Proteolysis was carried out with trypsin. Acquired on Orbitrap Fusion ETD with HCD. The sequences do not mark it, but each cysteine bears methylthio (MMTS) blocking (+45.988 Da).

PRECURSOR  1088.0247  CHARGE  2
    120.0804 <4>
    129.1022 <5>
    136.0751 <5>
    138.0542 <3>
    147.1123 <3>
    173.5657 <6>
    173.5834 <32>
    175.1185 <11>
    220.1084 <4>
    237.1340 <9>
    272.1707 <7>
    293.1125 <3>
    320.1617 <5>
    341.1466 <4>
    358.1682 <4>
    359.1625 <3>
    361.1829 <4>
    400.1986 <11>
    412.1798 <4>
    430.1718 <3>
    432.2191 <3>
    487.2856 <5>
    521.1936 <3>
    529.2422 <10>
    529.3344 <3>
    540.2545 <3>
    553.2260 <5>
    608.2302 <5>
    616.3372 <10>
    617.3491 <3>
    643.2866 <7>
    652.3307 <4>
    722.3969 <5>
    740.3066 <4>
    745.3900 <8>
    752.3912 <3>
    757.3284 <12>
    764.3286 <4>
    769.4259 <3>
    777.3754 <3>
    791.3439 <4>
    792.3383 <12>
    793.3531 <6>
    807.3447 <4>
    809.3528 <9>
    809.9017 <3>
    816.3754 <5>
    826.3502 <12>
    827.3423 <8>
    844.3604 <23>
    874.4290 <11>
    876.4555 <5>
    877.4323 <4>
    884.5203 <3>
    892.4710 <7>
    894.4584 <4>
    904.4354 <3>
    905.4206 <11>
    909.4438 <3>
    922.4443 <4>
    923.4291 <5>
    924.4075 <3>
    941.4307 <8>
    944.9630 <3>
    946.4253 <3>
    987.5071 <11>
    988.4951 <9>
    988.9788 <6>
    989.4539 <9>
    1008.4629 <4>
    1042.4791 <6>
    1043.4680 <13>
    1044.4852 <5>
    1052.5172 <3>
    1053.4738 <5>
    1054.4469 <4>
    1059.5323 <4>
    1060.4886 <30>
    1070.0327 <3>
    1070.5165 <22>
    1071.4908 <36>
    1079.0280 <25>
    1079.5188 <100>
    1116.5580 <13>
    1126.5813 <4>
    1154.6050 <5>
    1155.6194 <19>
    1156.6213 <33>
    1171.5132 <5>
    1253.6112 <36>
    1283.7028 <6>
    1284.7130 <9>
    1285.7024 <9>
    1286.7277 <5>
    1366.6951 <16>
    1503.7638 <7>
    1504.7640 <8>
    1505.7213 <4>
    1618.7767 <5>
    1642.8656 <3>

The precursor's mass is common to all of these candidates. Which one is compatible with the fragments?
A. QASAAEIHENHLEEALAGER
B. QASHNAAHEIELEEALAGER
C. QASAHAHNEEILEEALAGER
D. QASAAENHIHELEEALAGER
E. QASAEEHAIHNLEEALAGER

Best fit: D
Count of matched b and y ions: 11 for A, 11 for B, 12 for C, 18 for D and 11 for E.

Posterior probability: 0.99
Marked peaks:
y1 175.1185
y3 361.1829
y4 432.2191
y6 616.3372
y7 745.3900
y8 874.4290
y9 987.5071
y10 1116.5580
y11 1253.6112
y12 1366.6951
y13 1503.7638
y13++ 752.3912
y16++ 909.4438
y17++ 944.9630
y18++ 988.4951
b4 358.1682
b8 809.3528
b9 922.4443
b4-NH3 341.1466
b5-NH3 412.1798
b8-H2O 791.3439
b8-NH3 792.3383
b9-H2O 904.4354
b9-NH3 905.4206
b10-NH3 1042.4791
b11-NH3 1171.5132
precursor-H2O++ 1079.0280
precursor-NH3++ 1079.5188
y13 isotope 1504.7640